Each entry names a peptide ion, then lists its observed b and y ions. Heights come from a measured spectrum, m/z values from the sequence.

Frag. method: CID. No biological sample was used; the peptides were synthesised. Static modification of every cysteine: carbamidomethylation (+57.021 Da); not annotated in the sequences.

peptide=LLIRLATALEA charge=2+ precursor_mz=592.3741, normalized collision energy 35
547.850 <100> "b(10)²⁺"
965.651 <41> "b(9)"
852.567 <27> "b(8)"
483.329 <23> "b(9)²⁺"
680.482 <23> "b(6)"
781.529 <14> "b(7)"
504.266 <11> "y(5)"
332.182 <8> "y(3)"
426.787 <7> "b(8)²⁺"
219.098 <6> "y(2)"
575.304 <6> "y(6)"
403.219 <4> "y(4)"
496.361 <3> "b(4)"
535.832 <3> "y(10)²⁺"
957.573 <3> "y(9)"
479.290 <2> "y(9)²⁺"
609.445 <2> "b(5)"
227.175 <1> "b(2)"
688.388 <1> "y(7)"
844.489 <1> "y(8)"

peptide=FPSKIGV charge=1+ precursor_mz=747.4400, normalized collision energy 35
573.340 <100> "b(5)"
460.255 <51> "b(4)"
630.361 <30> "b(6)"
416.287 <14> "y(4)"
503.319 <13> "y(5)"
600.372 <7> "y(6)"
332.160 <5> "b(3)"
245.128 <3> "b(2)"
288.192 <1> "y(3)"

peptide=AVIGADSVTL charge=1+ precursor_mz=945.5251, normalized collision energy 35
713.383 <100> "b(8)"
814.430 <62> "b(9)"
775.420 <23> "y(8)"
614.314 <21> "b(7)"
527.282 <16> "b(6)"
662.336 <10> "y(7)"
412.255 <9> "b(5)"
341.218 <3> "b(4)"
605.314 <2> "y(6)"
534.277 <1> "y(5)"

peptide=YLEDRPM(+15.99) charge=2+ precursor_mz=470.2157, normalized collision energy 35
663.277 <100> "y(5)"
277.155 <39> "b(2)"
534.234 <17> "y(4)"
406.197 <8> "b(3)"
387.693 <7> "b(6)²⁺"
388.684 <7> "y(6)²⁺"
263.106 <5> "y(2)"
776.361 <5> "y(6)"
166.053 <3> "y(1)"
419.207 <3> "y(3)"
677.325 <3> "b(5)"
774.378 <3> "b(6)"
332.142 <1> "y(5)²⁺"

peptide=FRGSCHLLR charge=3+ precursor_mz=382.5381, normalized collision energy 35
401.287 <100> "y(3)"
288.203 <61> "y(2)"
373.164 <53> "b(6)²⁺"
269.677 <34> "y(4)²⁺"
608.261 <26> "b(5)"
429.706 <24> "b(7)²⁺"
538.346 <19> "y(4)"
175.119 <15> "y(1)"
745.320 <11> "b(6)"
421.719 <8> "y(7)²⁺"
304.177 <6> "b(2)"
349.692 <6> "y(5)²⁺"
448.230 <6> "b(4)"
486.248 <6> "b(8)²⁺"
361.198 <5> "b(3)"
499.769 <5> "y(8)²⁺"
224.619 <2> "b(4)²⁺"

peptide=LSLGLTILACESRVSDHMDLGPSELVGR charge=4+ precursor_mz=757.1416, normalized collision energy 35
904.786 <100> "y(25)³⁺"
942.481 <99> "y(26)³⁺"
848.084 <56> "y(23)³⁺"
971.492 <33> "y(27)³⁺"
739.013 <25> "y(20)³⁺"
814.442 <20> "y(8)"
776.707 <16> "y(21)³⁺"
885.779 <14> "y(24)³⁺"
882.566 <8> "b(9)"
899.119 <5> "b(25)³⁺"
655.830 <4> "y(12)²⁺"
698.445 <4> "b(7)"
715.333 <4> "y(19)³⁺"
738.042 <4> "b(20)³⁺"
927.526 <4> "y(9)"
1135.069 <4> "b(21)²⁺"
379.214 <3> "y(7)²⁺"
484.313 <3> "b(5)"
662.005 <3> "b(18)³⁺"
713.343 <3> "y(13)²⁺"
444.293 <2> "y(4)"
573.336 <2> "y(5)"
585.361 <2> "b(6)"
660.367 <2> "y(6)"
700.347 <2> "b(19)³⁺"
707.890 <2> "b(13)²⁺"
789.400 <2> "b(22)³⁺"
806.393 <2> "y(15)²⁺"
818.410 <2> "b(23)³⁺"
858.453 <2> "b(16)²⁺"
884.444 <2> "y(16)²⁺"
1042.597 <2> "b(10)"
1106.559 <2> "b(20)²⁺"
371.229 <1> "b(4)"
587.300 <1> "y(11)²⁺"
618.976 <1> "y(17)³⁺"
1050.017 <1> "b(19)²⁺"
1108.015 <1> "y(20)²⁺"
1291.633 <1> "b(24)²⁺"

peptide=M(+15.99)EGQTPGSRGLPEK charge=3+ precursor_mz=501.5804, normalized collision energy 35
480.714 <100> "b(9)²⁺"
613.828 <57> "y(12)²⁺"
614.293 <53> "b(12)²⁺"
660.266 <46> "b(6)"
470.764 <42> "y(9)²⁺"
521.288 <20> "y(10)²⁺"
678.814 <16> "b(13)²⁺"
585.317 <9> "y(11)²⁺"
277.085 <6> "b(2)"
462.165 <5> "b(4)"
373.208 <4> "y(3)"
334.107 <2> "b(3)"
422.238 <2> "y(8)²⁺"
486.292 <2> "y(4)"
563.213 <2> "b(5)"
565.767 <2> "b(11)²⁺"
717.287 <1> "b(7)"
940.521 <1> "y(9)"

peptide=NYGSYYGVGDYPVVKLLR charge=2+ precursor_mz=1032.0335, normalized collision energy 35
987.635 <100> "y(8)"
1159.683 <75> "y(10)"
1315.773 <60> "y(12)"
824.572 <24> "y(7)"
1478.837 <24> "y(13)"
893.480 <23> "y(16)²⁺"
975.012 <20> "y(17)²⁺"
821.454 <15> "y(14)²⁺"
1102.662 <15> "y(9)"
1258.752 <15> "y(11)"
1076.432 <14> "b(10)"
904.384 <10> "b(8)"
944.978 <10> "b(17)²⁺"
529.382 <7> "y(4)"
628.450 <7> "y(5)"
748.294 <7> "b(6)"
864.970 <7> "y(15)²⁺"
888.436 <7> "b(16)²⁺"
1239.495 <6> "b(11)"
1641.900 <6> "y(14)"
1888.948 <6> "b(17)"
739.922 <5> "y(13)²⁺"
658.390 <4> "y(12)²⁺"
727.519 <4> "y(6)"
805.315 <4> "b(7)"
335.135 <3> "b(3)"
580.345 <3> "y(10)²⁺"
629.880 <3> "y(11)²⁺"
961.405 <3> "b(9)"
1728.932 <3> "y(15)"
401.287 <2> "y(3)"
422.167 <2> "b(4)"
551.835 <2> "y(9)²⁺"
585.230 <2> "b(5)"
1435.616 <2> "b(13)"
1534.685 <2> "b(14)"
1775.864 <2> "b(16)"
1785.953 <2> "y(16)"
1336.548 <1> "b(12)"
1662.780 <1> "b(15)"

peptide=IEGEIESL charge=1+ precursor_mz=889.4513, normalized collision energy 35
671.325 <100> "b(6)"
429.198 <71> "b(4)"
758.357 <71> "b(7)"
542.282 <58> "b(5)"
647.325 <23> "y(6)"
300.155 <18> "b(3)"
461.261 <16> "y(4)"
776.367 <13> "y(7)"
348.177 <4> "y(3)"
590.303 <4> "y(5)"

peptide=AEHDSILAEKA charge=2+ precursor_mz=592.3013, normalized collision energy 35
492.261 <100> "y(9)²⁺"
966.453 <38> "b(9)"
766.373 <24> "b(7)"
846.457 <19> "y(8)"
547.777 <15> "b(10)²⁺"
837.410 <15> "b(8)"
731.430 <13> "y(7)"
418.230 <12> "y(4)"
531.314 <9> "y(5)"
453.173 <8> "b(4)"
556.783 <8> "y(10)²⁺"
653.289 <8> "b(6)"
218.150 <7> "y(2)"
338.146 <7> "b(3)"
983.516 <7> "y(9)"
347.193 <5> "y(3)"
483.730 <4> "b(9)²⁺"
644.398 <3> "y(6)"
201.087 <2> "b(2)"
419.209 <2> "b(8)²⁺"
540.205 <2> "b(5)"

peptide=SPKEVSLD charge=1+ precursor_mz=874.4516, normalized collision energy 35
741.414 <100> "b(7)"
690.367 <54> "y(6)"
541.298 <28> "b(5)"
628.330 <19> "b(6)"
442.230 <7> "b(4)"
313.187 <2> "b(3)"
562.272 <2> "y(5)"
787.420 <2> "y(7)"